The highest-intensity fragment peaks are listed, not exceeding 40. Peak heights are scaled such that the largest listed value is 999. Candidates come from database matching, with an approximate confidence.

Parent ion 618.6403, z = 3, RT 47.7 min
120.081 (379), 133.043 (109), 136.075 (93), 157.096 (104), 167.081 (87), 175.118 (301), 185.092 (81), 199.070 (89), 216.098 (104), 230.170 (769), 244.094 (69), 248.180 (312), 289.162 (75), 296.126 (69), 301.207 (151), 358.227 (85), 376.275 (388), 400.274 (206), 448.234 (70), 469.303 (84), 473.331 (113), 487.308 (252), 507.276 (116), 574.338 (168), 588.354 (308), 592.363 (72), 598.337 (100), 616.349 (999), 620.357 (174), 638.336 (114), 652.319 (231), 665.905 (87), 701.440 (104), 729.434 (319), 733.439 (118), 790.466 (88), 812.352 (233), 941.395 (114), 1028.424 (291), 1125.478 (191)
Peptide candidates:
  (tmt)-AVSELPSEC(cam)GFC(cam)LR - 0.99
Calculated monoisotopic mass: 1852.9014 Da | Share of listed intensity explained: 69% | Bond coverage: 11 of 13 | Protein's organism: Homo sapiens
Fragment annotation:
120.081 379 F immonium
133.043 109 C(cam) immonium
136.075 93 ?
157.096 104 int PS-CO
167.081 87 int PS-H2O
175.118 301 y1
185.092 81 int PS
199.070 89 ?
216.098 104 ?
230.170 769 cleaved tag
244.094 69 ?
248.180 312 ?
289.162 75 ?
296.126 69 ?
301.207 151 b1
358.227 85 ?
376.275 388 ?
400.274 206 b2
448.234 70 y3
469.303 84 ?
473.331 113 ?
487.308 252 b3
507.276 116 ?
574.338 168 ?
588.354 308 a4
592.363 72 ?
598.337 100 b4-H2O
616.349 999 b4
620.357 174 ?
638.336 114 ?
652.319 231 y5
665.905 87 ?
701.440 104 a5
729.434 319 b5
733.439 118 ?
790.466 88 ?
812.352 233 y6
941.395 114 y7
1028.424 291 y8
1125.478 191 y9

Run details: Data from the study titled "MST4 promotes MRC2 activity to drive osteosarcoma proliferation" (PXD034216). The sample was taken from Homo sapiens. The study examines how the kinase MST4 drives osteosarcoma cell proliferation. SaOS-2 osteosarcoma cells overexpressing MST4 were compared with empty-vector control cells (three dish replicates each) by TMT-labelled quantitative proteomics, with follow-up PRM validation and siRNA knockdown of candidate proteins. Sample conditions: strain: SaOS-2; material: osteosarcoma cells; tmt mix: MST4 overexpression and empty vector control, three replicates each. The proteins were cleaved with trypsin. The peptide ions were fragmented by HCD; the mass spectrometer was Orbitrap Fusion.